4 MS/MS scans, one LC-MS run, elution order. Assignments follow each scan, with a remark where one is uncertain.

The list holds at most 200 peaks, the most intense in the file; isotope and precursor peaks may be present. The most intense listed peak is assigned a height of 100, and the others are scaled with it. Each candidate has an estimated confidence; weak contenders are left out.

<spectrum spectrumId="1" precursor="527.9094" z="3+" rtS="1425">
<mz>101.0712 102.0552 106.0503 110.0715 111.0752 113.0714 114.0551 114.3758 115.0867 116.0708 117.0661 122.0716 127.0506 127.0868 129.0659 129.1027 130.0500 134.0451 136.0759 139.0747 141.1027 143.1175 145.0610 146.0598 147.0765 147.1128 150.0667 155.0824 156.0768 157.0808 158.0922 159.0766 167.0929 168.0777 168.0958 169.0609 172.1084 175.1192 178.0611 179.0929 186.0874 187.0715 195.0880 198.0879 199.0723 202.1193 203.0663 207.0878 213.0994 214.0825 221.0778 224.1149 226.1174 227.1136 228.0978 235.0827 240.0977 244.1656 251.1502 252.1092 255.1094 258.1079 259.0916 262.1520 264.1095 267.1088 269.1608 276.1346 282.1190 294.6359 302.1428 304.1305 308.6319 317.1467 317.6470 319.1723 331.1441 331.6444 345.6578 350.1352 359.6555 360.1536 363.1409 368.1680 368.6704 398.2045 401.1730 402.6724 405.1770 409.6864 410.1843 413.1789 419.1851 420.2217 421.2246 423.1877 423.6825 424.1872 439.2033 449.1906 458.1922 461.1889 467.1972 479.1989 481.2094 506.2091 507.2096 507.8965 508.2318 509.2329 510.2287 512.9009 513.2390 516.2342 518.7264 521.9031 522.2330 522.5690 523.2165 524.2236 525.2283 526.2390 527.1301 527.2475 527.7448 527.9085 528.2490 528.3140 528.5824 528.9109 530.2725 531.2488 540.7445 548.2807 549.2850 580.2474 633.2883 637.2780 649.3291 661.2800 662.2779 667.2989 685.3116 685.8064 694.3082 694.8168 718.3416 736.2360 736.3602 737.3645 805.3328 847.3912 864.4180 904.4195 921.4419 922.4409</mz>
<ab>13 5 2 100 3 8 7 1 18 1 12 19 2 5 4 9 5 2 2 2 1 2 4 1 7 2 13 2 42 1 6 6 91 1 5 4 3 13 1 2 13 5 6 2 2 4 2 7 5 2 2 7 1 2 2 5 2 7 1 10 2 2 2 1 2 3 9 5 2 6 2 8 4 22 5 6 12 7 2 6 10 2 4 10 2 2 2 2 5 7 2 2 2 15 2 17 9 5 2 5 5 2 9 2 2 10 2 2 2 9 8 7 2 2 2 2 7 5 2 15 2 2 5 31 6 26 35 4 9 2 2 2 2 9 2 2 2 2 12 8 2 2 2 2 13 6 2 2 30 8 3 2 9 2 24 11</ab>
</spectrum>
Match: [+57.0215]-HGQSGHGQSTQTGSR
Confidence in the match: 45%
Alternative assignments: H[+57.0215]GQSGHGQSTQTGSR (confidence 30%); none of these (confidence 25%)
Peak assignments (first sequence):
* 110.07 = imm(H)
* 167.09 = a1
* 736.36 = y7
* 527.91 = prec^3+
* 921.44 = y9
* 317.15 = int(QST)
* 420.22 = y4
* 524.22 = b5
* 186.09 = int(GQ)
* 101.07 = imm(Q)
* 175.12 = y1
* 331.14 = b6^2+
* 649.33 = y6
* 117.07 = int(SG-CO)
* 922.44 = y9 iso1
* 359.66 = b7^2+
* 252.11 = b2
* 506.21 = b5-H2O
* 467.20 = b4
* 423.68 = b8^2+
* 548.28 = y5
* 864.42 = y8
* 661.28 = b6
* 737.36 = y7 iso1
* 522.23 = prec-NH3^3+
* 224.11 = a2
* 331.64 = b6^2+ iso1
* 319.17 = y3
* 195.09 = b1
* 158.09 = y1-NH3
* 159.08 = int(TG)
* 168.10 = a1 iso1
* 522.57 = prec-NH3^3+ iso1
* 458.19 = b9-H2O^2+
* 424.19 = b8^2+ iso1
* 449.19 = b4-H2O
* 363.14 = b3-NH3
* 145.06 = int(SG)
* 111.08 = imm(H) iso1
* 439.20 = a4
* 127.05 = int(SG-H2O)
* 507.21 = b5-H2O iso1
* 633.29 = a6
* 685.81 = y14-NH3^2+
* 360.15 = b7^2+ iso1
* 847.39 = y8-NH3
* 718.34 = y7-H2O
* 662.28 = b6 iso1
* 531.25 = y5-NH3
* 282.12 = int(SGH)
* 302.14 = y3-NH3
* 530.27 = y5-H2O
* 264.11 = int(SGH-H2O)
* 685.31 = y14-H2O^2+
* 525.23 = b5 iso1
* 549.29 = y5 iso1
* 521.90 = prec-H2O^3+
* 904.42 = y9-NH3
* 421.22 = y4 iso1
* 262.15 = y2

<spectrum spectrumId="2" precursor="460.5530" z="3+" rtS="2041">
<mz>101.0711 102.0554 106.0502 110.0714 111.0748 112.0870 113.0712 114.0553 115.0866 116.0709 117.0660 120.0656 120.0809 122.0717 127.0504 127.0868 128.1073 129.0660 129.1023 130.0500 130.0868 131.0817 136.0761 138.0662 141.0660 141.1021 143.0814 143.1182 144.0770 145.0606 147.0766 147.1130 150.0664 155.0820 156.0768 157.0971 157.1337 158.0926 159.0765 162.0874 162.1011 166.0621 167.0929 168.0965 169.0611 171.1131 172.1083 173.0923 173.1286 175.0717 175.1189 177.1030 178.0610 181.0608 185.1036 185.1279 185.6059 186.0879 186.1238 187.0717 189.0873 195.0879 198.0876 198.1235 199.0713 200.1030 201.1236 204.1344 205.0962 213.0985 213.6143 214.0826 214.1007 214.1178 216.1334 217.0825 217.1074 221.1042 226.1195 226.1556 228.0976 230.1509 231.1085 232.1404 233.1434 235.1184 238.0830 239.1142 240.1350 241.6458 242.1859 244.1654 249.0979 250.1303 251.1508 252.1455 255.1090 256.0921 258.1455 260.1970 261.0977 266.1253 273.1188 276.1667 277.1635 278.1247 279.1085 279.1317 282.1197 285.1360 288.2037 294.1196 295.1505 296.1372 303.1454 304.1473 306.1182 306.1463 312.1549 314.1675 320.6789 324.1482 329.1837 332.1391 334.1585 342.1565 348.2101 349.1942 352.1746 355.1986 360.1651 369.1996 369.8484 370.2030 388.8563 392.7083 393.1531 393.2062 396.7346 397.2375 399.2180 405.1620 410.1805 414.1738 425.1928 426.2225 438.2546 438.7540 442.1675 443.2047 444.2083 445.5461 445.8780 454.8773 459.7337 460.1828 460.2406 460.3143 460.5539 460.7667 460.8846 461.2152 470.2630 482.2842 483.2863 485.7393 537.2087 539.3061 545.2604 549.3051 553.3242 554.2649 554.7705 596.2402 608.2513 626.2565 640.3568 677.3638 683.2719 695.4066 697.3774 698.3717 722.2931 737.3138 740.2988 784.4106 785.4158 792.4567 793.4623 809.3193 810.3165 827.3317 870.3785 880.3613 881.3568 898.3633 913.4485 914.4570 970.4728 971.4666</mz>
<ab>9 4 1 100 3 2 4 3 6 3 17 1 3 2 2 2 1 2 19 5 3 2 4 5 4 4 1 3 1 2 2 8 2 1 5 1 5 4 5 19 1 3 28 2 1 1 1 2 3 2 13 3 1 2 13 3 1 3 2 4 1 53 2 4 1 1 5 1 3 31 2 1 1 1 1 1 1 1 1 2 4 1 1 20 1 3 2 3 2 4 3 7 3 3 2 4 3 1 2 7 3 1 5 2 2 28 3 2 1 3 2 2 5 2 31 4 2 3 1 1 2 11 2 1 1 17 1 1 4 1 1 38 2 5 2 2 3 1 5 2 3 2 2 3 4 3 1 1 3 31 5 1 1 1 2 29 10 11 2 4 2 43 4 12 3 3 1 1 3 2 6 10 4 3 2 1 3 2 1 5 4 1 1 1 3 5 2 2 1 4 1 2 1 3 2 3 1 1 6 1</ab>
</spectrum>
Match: [+57.0215]-SQHGESGSAIHGR
Confidence in the match: 65%
Alternative assignments: none of these (confidence 35%)
Peak assignments:
* 110.07 = imm(H)
* 369.20 = y3
* 232.14 = y2
* 117.07 = a1
* 175.12 = y1
* 185.10 = y3^2+
* 482.28 = y4
* 554.26 = y11^2+
* 101.07 = imm(Q)
* 553.32 = y5
* 970.47 = y10
* 784.41 = y8
* 273.12 = b2
* 370.20 = y3 iso1
* 102.06 = imm(E)
* 809.32 = b8-H2O
* 241.65 = y4^2+
* 352.17 = y3-NH3
* 554.77 = y11^2+ iso1
* 697.38 = y7
* 158.09 = y1-NH3
* 880.36 = b9-H2O
* 596.24 = b5
* 898.36 = b9
* 545.26 = y11-H2O^2+
* 414.17 = b8^2+
* 483.29 = y4 iso1
* 740.30 = b7
* 640.36 = y6
* 255.11 = b2-H2O
* 111.07 = imm(H) iso1
* 393.15 = b3-NH3
* 485.74 = y10^2+
* 460.55 = prec^3+
* 410.18 = b3
* 460.88 = prec^3+ iso1
* 405.16 = b8-H2O^2+
* 827.33 = b8
* 392.71 = y8^2+
* 277.16 = y5^2+
* 369.85 = y11^3+
* 112.09 = imm(R-NH3)
* 329.18 = int(GSAI)
* 881.36 = b9-H2O iso1
* 145.06 = b1
* 785.42 = y8 iso1
* 320.68 = y6^2+
* 722.29 = b7-H2O
* 810.32 = b8-H2O iso1
* 913.45 = y9
* 185.61 = y3^2+ iso1
* 233.14 = y2 iso1
* 256.09 = b2-NH3
* 349.19 = y7^2+
* 914.46 = y9 iso1
* 683.27 = b6
* 454.88 = prec-NH3^3+
* 393.21 = y8^2+ iso1

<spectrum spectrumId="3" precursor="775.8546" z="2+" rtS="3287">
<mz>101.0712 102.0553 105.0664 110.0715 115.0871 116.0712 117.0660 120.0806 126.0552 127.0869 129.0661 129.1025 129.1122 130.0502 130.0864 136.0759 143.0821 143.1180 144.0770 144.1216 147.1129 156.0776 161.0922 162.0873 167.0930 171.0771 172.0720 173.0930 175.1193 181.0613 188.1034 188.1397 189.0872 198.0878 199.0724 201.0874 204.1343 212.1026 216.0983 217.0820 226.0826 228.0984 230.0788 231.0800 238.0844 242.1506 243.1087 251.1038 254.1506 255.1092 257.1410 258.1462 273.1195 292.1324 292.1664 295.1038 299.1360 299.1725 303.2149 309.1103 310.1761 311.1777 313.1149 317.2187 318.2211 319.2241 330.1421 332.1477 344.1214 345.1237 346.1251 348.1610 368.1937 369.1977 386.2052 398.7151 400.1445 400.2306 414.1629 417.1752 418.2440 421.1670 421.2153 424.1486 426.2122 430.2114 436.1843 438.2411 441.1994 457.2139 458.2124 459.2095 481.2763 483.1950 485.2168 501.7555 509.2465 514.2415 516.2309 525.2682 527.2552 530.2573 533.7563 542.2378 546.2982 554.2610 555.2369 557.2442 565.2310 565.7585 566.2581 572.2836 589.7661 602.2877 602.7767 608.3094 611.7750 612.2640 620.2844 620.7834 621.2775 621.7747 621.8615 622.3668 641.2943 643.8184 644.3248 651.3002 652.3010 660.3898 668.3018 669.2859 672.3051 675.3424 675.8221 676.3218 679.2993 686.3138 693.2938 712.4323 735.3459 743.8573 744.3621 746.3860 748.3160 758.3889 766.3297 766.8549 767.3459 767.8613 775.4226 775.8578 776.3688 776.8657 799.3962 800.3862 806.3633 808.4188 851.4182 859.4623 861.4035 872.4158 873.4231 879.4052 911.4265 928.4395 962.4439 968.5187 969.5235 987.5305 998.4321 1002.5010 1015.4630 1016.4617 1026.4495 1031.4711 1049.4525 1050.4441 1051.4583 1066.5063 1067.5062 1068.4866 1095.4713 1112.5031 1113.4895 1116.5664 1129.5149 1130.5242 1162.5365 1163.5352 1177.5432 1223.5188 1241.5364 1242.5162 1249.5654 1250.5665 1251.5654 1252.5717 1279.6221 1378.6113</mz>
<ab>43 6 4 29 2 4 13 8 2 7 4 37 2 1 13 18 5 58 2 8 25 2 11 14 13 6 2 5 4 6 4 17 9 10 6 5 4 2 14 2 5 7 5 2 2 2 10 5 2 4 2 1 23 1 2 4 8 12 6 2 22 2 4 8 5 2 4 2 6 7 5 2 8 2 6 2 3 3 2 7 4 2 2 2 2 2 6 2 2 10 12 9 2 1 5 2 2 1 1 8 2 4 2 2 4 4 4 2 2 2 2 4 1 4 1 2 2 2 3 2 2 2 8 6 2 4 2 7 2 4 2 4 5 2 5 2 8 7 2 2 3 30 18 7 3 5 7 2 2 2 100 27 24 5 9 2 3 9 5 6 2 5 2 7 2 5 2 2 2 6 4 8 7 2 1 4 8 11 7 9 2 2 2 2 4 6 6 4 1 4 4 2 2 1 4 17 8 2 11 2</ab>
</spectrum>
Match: AEFHH[+57.0215]SIM[+15.9949]SQYK
Confidence in the match: 75%
Alternative assignments: none of these (confidence 25%)
Peak assignments:
* 101.07 = imm(Q)
* 129.10 = y1-H2O
* 743.86 = prec-CH4SO^2+
* 110.07 = imm(H)
* 775.86 = prec^2+
* 147.11 = y1
* 310.18 = y2
* 136.08 = imm(Y)
* 744.36 = prec-CH4SO^2+ iso1
* 130.09 = y1-NH3
* 808.42 = y7-CH4SO
* 1066.51 = y8
* 1002.50 = y8-CH4SO
* 679.30 = b5
* 120.08 = imm(F)
* 525.27 = y4
* 766.33 = b6
* 879.41 = b7
* 651.30 = a5
* 102.06 = imm(E)
* 872.42 = y7
* 201.09 = b2
* 851.42 = a7
* 672.31 = y5
* 485.22 = b4
* 173.09 = a2
* 675.82 = y10^2+
* 643.82 = y10-CH4SO^2+
* 1177.54 = b10-CH4SO
* 330.14 = b3-H2O
* 1113.49 = b9
* 602.29 = y9^2+
* 748.32 = b6-H2O
* 676.32 = y10^2+ iso1
* 311.18 = y2 iso1
* 292.17 = y2-H2O
* 766.85 = prec-H2O^2+
* 767.35 = prec-NH3^2+
* 1067.51 = y8 iso1
* 861.40 = b7-H2O
* 608.31 = y5-CH4SO
* 612.26 = b10-H2O^2+
* 644.32 = y10-CH4SO^2+ iso1
* 1095.47 = b9-H2O
* 1241.54 = b10
* 533.76 = y8^2+
* 1223.52 = b10-H2O
* 652.30 = a5 iso1
* 421.22 = y3-NH3
* 542.24 = int(H[+57.0215]SIM[+15.9949])
* 621.28 = b10^2+
* 438.24 = y3
* 873.42 = y7 iso1
* 501.76 = y8-CH4SO^2+
* 348.16 = b3
* 621.77 = b10^2+ iso1
* 557.24 = b9^2+
* 1026.45 = b8

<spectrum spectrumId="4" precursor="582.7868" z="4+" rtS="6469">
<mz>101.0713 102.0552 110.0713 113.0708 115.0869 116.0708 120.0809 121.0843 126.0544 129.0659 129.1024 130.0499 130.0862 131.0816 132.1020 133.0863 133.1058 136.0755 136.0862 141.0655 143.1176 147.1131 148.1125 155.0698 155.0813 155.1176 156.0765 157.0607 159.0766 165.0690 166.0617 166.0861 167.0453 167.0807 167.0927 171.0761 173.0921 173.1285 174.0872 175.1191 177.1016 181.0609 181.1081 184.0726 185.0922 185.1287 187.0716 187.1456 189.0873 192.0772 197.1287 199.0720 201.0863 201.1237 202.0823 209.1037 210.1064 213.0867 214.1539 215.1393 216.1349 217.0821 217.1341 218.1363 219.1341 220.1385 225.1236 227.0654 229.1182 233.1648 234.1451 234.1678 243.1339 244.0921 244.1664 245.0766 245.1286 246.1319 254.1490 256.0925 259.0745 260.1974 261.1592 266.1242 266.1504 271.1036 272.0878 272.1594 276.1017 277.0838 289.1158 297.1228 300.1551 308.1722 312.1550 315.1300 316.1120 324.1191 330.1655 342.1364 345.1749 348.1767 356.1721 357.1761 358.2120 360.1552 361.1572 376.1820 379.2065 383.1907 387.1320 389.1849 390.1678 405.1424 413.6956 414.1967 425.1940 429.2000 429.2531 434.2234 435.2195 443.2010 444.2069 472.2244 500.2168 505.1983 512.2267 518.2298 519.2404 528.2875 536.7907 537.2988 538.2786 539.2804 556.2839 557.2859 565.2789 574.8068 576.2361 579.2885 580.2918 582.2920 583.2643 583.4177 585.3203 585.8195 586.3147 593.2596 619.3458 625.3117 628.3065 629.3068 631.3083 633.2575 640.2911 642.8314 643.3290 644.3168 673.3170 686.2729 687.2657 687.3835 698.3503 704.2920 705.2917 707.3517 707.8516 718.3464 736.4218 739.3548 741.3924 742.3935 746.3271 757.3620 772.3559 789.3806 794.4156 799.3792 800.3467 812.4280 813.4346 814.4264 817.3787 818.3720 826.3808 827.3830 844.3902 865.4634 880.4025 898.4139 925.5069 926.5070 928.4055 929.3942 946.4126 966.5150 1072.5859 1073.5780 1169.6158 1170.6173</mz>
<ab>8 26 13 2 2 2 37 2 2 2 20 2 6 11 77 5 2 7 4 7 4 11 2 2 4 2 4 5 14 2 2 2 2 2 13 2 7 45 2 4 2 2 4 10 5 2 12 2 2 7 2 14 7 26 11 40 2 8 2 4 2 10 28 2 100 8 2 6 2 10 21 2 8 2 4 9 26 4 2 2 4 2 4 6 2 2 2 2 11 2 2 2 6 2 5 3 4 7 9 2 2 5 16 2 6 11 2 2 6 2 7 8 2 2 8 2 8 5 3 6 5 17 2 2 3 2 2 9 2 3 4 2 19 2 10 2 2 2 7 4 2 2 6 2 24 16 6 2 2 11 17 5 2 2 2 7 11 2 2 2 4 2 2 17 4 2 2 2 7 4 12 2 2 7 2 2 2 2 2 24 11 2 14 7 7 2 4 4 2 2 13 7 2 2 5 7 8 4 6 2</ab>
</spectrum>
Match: AHFSISNSAEDPFIAIH[+57.0215]AESK
Confidence in the match: 90%
Alternative assignments: none
Precursor mass error: -0.1 ppm | Share of listed intensity explained: 39%
Peak assignments:
* 209.10 = b2
* 120.08 = imm(F)
* 102.06 = imm(E)
* 812.43 = y7
* 585.32 = y10^2+
* 234.15 = y2
* 129.10 = y1-H2O
* 538.28 = b5-H2O
* 628.31 = y5
* 443.20 = b4
* 356.17 = b3
* 585.82 = y10^2+ iso1
* 110.07 = imm(H)
* 925.51 = y8
* 741.39 = y6
* 360.16 = int(DPF)
* 147.11 = y1
* 813.43 = y7 iso1
* 643.33 = b6
* 625.31 = b6-H2O
* 556.28 = b5
* 1072.59 = y9
* 413.70 = b8-H2O^2+
* 425.19 = b4-H2O
* 826.38 = b8-H2O
* 757.36 = b7
* 642.83 = y11^2+
* 173.09 = y3-H2O^2+
* 926.51 = y8 iso1
* 1169.62 = y10
* 379.21 = int(AIH[+57.0215])
* 130.09 = y1-NH3
* 358.21 = int(PFI)
* 434.22 = y4
* 629.31 = y5 iso1
* 739.35 = b7-H2O
* 181.11 = a2
* 316.11 = int(AED)
* 844.39 = b8
* 536.79 = y9^2+
* 528.29 = y9-NH3^2+
* 429.25 = int(PFIA)
* 271.10 = int(SNS-H2O)
* 414.20 = b8-H2O^2+ iso1
* 539.28 = b5-H2O iso1
* 707.35 = y12^2+
* 827.38 = b8-H2O iso1
* 707.85 = y12^2+ iso1
* 1170.62 = y10 iso1
* 898.41 = b9-NH3
* 794.42 = y7-H2O
* 121.08 = imm(F) iso1
* 289.12 = int(SNS)
* 444.21 = b4 iso1
* 357.18 = b3 iso1
* 557.29 = b5 iso1
* 210.11 = b2 iso1
* 698.35 = y12-H2O^2+
* 216.13 = y2-H2O
* 345.17 = y3-H2O
* 742.39 = y6 iso1
* 361.16 = int(DPF) iso1

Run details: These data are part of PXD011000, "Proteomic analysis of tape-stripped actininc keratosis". The sample derives from Homo sapiens. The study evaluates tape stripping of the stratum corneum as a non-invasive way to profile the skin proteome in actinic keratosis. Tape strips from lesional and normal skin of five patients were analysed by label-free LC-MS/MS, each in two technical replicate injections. Tape-stripped stratum corneum; RapiGest extraction with sonication and heating, TCEP reduction, iodoacetamide alkylation, trypsin digestion, Oasis HLB desalting; label-free LC-MS/MS on Q Exactive. Recorded for this sample: material: skin stratum corneum (tape strip); clinical group: normal skin. For digestion, trypsin was used. Instrument = Q Exactive; fragmentation = HCD.